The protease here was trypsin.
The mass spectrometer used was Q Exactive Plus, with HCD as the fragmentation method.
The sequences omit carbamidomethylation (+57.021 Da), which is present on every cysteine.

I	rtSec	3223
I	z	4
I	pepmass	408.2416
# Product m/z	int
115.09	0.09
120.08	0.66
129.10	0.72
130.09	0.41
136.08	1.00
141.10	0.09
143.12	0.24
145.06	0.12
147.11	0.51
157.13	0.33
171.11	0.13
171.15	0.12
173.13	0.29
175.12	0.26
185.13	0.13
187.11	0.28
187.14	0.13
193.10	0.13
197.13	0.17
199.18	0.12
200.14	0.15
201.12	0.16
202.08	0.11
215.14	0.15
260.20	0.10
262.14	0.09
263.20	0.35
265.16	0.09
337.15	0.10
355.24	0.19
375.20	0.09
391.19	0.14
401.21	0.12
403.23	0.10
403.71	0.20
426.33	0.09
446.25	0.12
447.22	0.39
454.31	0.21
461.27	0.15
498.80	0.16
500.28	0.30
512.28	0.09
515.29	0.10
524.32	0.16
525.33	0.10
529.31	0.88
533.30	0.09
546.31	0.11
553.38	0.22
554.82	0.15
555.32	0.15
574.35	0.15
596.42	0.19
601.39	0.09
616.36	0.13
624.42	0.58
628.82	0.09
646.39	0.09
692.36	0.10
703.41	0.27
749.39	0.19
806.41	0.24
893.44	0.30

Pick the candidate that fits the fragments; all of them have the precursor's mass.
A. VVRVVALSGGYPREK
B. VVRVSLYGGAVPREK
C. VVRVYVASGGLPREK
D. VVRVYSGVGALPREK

Final answer: A, VVRVVALSGGYPREK. The counts of b and y ions that match are 14 for A, 5 for B, 5 for C and 5 for D.

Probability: 0.99
Fragment assignments: 129.10 (y_1-H2O), 130.09 (y_1-NH3), 136.08 (Imm-Y), 143.12 (internal-VA-CO), 145.06 (internal-SG), 147.11 (y_1), 157.13 (internal-AL-CO), 171.11 (internal-VA), 171.15 (a_2), 173.13 (internal-LS-CO), 185.13 (internal-AL), 201.12 (internal-LS), 202.08 (internal-SGG), 265.16 (y_4^2), 355.24 (b_3), 375.20 (y_6^2), 403.71 (y_7^2), 447.22 (y_8^2), 454.31 (b_4), 512.28 (y_4-NH3), 529.31 (y_4), 553.38 (b_5), 596.42 (a_6), 624.42 (b_6), 692.36 (y_5), 749.39 (y_6), 806.41 (y_7), 893.44 (y_8)